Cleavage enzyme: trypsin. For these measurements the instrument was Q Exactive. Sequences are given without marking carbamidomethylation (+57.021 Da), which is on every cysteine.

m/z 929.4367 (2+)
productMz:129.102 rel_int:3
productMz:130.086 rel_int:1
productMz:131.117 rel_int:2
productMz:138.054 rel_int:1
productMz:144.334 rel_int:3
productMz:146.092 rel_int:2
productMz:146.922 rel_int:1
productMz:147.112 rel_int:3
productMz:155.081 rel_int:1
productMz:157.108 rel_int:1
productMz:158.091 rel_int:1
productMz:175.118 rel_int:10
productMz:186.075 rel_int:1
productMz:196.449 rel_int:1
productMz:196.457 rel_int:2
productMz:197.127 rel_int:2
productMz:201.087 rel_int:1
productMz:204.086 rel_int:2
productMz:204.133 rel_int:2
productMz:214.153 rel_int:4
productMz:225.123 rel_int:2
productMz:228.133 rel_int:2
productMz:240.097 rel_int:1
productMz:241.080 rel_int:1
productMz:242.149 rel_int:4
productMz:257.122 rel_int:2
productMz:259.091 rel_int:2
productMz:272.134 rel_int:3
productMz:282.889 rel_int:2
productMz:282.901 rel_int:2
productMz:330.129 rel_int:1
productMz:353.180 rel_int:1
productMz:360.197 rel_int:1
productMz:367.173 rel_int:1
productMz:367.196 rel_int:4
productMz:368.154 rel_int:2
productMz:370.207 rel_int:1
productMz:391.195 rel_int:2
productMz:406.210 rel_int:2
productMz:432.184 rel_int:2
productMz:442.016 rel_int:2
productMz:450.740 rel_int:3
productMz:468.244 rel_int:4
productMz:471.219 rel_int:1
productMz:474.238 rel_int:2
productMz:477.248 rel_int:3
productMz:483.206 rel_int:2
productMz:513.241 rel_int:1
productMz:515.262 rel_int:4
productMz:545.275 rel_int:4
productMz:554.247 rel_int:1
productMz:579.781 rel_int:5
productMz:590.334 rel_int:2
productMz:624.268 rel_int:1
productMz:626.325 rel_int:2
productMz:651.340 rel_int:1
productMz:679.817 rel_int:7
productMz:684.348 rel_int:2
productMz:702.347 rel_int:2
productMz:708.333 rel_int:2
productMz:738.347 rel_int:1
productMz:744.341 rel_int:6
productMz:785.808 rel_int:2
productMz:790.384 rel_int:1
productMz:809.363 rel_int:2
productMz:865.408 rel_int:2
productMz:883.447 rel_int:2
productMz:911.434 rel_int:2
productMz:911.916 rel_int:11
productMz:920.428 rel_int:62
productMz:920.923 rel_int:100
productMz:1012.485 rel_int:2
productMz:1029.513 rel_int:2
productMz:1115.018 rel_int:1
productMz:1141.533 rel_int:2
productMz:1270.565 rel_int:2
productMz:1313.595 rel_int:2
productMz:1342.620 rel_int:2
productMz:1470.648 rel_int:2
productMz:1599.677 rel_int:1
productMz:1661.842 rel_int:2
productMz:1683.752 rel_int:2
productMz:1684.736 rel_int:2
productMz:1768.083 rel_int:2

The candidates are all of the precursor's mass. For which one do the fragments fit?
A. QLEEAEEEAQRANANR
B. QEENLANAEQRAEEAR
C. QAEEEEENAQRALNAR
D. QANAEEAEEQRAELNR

Pick A, QLEEAEEEAQRANANR. b and y ions matched to peaks: 14 for A, 3 for B, 4 for C and 3 for D.

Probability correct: 99%
Annotation: 175.118: y1; 360.197: y3; 474.238: y4; 545.275: y5; 450.740: y8++; 1029.513: y9; 515.262: y9++; 579.781: y10++; 679.817: y12++; 744.341: y13++; 865.408: y15++; 242.149: b2; 1313.595: b11; 1683.752: b15; 157.108: y1-H2O; 158.091: y1-NH3; 272.134: y2-NH3; 684.348: y6-NH3; 883.447: y8-NH3; 1012.485: y9-NH3; 1141.533: y10-NH3; 1270.565: y11-NH3; 1470.648: y13-NH3; 1599.677: y14-NH3; 225.123: b2-NH3; 353.180: b3-H2O; 483.206: b4-NH3; 554.247: b5-NH3; 214.153: a2; 920.428: precursor-H2O++; 920.923: precursor-NH3++; 201.087: EA internal; 241.080: EE-H2O internal; 257.122: ANA internal; 259.091: EE internal; 330.129: EEA internal
Looks chimeric with: LQQQQQQQQQLAQMK, 2+, precursor 928.48. Ions: 147.112: y1; 370.207: b3; 406.210: y3; 477.248: y4; 590.334: y5; 626.325: b5